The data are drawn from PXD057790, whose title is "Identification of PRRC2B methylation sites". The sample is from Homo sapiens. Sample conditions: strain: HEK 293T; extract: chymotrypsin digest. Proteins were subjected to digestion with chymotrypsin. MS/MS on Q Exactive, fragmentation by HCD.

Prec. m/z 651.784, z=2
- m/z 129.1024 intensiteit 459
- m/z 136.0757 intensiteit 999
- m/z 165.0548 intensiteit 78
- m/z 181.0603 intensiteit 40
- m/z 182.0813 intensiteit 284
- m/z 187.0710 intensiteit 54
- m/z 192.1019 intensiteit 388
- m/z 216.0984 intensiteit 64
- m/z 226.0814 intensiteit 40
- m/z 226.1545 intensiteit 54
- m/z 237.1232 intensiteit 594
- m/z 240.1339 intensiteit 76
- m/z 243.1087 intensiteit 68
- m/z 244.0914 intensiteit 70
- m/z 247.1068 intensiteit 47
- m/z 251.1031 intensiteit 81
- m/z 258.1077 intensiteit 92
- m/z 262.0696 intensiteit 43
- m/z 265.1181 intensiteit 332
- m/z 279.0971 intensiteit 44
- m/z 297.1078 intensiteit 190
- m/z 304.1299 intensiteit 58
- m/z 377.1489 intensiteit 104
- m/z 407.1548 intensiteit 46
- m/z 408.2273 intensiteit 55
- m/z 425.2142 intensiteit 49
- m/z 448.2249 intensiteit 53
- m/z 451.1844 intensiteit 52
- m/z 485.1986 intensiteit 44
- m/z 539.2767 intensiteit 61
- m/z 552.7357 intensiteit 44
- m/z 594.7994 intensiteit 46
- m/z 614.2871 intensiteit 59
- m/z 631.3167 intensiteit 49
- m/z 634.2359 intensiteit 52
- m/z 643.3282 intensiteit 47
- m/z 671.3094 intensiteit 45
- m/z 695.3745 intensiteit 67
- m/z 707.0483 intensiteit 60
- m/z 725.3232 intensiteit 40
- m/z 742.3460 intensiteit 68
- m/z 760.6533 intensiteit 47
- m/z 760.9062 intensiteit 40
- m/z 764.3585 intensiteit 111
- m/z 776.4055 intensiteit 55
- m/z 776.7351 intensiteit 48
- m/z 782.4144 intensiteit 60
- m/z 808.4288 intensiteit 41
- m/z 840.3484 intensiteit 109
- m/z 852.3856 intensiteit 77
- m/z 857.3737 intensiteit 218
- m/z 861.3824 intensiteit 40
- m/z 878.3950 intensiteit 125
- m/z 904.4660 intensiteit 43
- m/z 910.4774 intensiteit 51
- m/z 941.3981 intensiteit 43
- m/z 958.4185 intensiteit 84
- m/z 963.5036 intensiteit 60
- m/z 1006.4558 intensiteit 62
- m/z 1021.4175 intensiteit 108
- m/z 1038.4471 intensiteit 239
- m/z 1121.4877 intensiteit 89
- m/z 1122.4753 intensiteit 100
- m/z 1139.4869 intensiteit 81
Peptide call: YTGEKGQNQDY
Confidence in the match: high, 99%
Modified residues: none
Chemical formula: C55H79N15O22
Bonds covered: 7 of 10
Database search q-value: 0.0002
Species: Homo sapiens
Measured neutral mass: 1301.553 Da
Stretches of unproven order: G3-E4, K5-Q7
Marked peaks: 182.0813 is y1; 297.1078 is y2; 852.3856 is y7; 1038.4471 is y9; 1139.4869 is y10; 265.1181 is b2; 451.1844 is b4; 764.3585 is b7; 878.3950 is b8; 1006.4558 is b9; 1121.4877 is b10; 279.0971 is y2-H2O; 407.1548 is y3-H2O; 1021.4175 is y9-NH3; 1122.4753 is y10-NH3; 247.1068 is b2-H2O; 304.1299 is b3-H2O; 861.3824 is b8-NH3; 552.7357 is b10-NH3^2+; 237.1232 is a2; 187.0710 is int GE; 216.0984 is int QD-CO; 243.1087 is int QN; 244.0914 is int QD; 136.0757 is imm Y